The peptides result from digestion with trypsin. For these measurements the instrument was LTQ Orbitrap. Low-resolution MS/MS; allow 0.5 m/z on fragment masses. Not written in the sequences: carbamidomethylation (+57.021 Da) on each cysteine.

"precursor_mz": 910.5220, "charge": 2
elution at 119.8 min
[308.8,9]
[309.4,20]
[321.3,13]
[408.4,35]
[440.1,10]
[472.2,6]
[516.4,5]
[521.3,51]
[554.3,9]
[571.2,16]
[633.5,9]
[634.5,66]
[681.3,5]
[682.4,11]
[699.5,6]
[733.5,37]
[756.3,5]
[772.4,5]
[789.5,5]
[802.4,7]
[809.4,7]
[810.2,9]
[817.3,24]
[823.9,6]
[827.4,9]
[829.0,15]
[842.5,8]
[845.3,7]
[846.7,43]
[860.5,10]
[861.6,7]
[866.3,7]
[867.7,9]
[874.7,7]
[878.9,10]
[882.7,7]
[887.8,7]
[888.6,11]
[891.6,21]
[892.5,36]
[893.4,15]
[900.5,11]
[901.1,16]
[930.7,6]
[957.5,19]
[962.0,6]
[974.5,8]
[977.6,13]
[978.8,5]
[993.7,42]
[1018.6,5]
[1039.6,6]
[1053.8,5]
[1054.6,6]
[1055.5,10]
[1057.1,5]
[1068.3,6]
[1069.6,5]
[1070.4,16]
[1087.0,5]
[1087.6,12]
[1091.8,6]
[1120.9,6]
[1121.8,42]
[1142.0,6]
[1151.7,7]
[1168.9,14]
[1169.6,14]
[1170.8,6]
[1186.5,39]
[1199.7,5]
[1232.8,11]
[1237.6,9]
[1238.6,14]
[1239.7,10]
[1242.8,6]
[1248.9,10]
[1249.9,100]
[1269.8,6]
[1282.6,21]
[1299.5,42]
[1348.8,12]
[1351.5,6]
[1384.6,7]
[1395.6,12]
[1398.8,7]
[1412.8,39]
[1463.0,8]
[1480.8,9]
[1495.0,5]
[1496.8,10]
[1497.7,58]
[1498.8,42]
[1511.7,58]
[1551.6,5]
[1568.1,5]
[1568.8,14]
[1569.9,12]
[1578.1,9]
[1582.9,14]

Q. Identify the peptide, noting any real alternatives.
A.
1) IEDNVQQFLVLLVAGR[Label:13C(6)] | high, 99%

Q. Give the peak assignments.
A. 309.4 (y3); 408.4 (y4); 521.3 (y5); 634.5 (y6); 733.5 (y7); 846.7 (y8); 993.7 (y9); 1121.8 (y10); 1249.9 (y11); 1348.8 (y12); 1463.0 (y13); 1578.1 (y14); 789.5 (y14²⁺); 472.2 (b4); 571.2 (b5); 699.5 (b6); 827.4 (b7); 974.5 (b8); 1087.6 (b9); 1186.5 (b10); 1412.8 (b12); 1511.7 (b13); 1582.9 (b14); 1232.8 (y11-NH3); 554.3 (b5-NH3); 681.3 (b6-H2O); 682.4 (b6-NH3); 809.4 (b7-H2O); 810.2 (b7-NH3); 957.5 (b8-NH3); 1069.6 (b9-H2O); 1169.6 (b10-NH3); 1282.6 (b11-NH3); 1495.0 (b13-NH3); 1170.8 (b10-NH3 iso1)

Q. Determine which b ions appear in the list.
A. b4, b5, b6, b7, b8, b9, b10, b12, b13 and b14.